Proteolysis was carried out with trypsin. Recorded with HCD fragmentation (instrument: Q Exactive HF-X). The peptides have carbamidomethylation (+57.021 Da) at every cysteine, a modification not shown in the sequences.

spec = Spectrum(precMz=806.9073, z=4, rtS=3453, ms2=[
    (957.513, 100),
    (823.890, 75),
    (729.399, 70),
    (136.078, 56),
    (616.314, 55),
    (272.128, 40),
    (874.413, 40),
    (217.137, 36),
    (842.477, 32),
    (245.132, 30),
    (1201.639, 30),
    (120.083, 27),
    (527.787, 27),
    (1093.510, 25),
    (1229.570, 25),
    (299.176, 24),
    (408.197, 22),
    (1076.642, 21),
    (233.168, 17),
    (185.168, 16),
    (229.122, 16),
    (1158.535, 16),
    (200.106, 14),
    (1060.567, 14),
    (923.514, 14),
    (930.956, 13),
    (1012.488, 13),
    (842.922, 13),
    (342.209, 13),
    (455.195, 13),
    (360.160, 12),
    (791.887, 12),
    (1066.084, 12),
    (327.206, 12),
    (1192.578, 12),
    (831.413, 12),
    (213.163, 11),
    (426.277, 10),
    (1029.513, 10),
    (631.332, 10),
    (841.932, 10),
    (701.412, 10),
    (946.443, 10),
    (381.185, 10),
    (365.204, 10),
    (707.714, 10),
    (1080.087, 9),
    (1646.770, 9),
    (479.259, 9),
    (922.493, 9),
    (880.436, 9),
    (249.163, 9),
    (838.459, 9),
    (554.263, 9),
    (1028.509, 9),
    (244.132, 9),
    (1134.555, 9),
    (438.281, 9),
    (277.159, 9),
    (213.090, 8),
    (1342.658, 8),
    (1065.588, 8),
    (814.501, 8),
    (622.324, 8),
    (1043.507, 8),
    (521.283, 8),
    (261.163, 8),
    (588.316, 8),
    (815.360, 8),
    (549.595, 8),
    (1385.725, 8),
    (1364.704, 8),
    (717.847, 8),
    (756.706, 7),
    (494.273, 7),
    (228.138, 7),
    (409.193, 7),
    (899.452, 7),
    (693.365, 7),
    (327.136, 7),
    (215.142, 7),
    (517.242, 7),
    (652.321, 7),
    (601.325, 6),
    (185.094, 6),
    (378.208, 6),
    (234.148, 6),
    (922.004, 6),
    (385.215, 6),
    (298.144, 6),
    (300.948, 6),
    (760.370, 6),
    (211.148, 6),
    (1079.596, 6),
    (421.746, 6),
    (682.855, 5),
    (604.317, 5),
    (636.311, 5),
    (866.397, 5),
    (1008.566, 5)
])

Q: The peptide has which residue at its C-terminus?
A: The residue is lysine (K).

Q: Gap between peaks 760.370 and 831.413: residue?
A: Between the peaks lies a gap of 71.043, matching alanine (A), for which the residue mass is 71.037.

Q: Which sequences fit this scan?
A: RSESGVIIDPFYLTPDNQVFDAEHLM[+15.9949]SK
Match confidence: firm, 99%
Lower-ranked matches: none

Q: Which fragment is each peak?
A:
120.083  imm F
136.078  imm Y
185.094  internal DP-CO
185.168  internal VI-CO
213.090  internal DP
213.163  internal VI
215.142  internal LT
217.137  internal PF-CO
228.138  internal QV
229.122  internal ID
234.148  y2
244.132  internal SGV
245.132  internal PF
249.163  internal YL-CO
277.159  internal YL
327.136  internal PDN
342.209  internal IID
360.160  internal DPF
365.204  b7++
378.208  internal YLT
381.185  y3
408.197  internal PFY
421.746  b8++
455.195  internal PDNQ
479.259  b9++
494.273  y4
517.242  b5
521.283  internal PFYL
527.787  b10++
549.595  y14+++
554.263  internal PDNQV
588.316  a6
601.325  b11++
616.314  b6
631.332  y5
682.855  b12++
717.847  y12++
729.399  b7
756.706  y19+++
760.370  y6
791.887  y14-CH4SO++
823.890  y14++
831.413  y7
842.477  b8
874.413  y15++
930.956  y16++
946.443  y8
957.513  b9
1012.488  y17++
1029.513  y9-CH4SO
1093.510  y9
1134.555  y19++
1192.578  y10
1201.639  b11
1364.704  b12
1646.770  y14
Probable second peptide in the scan: DGVIADYDITAAMMK (2+, m/z 807.39): b3 272.128, b4 385.215, y6 652.321, y8 880.436, y9 1043.507, y10 1158.535, y11 1229.570, y12 1342.658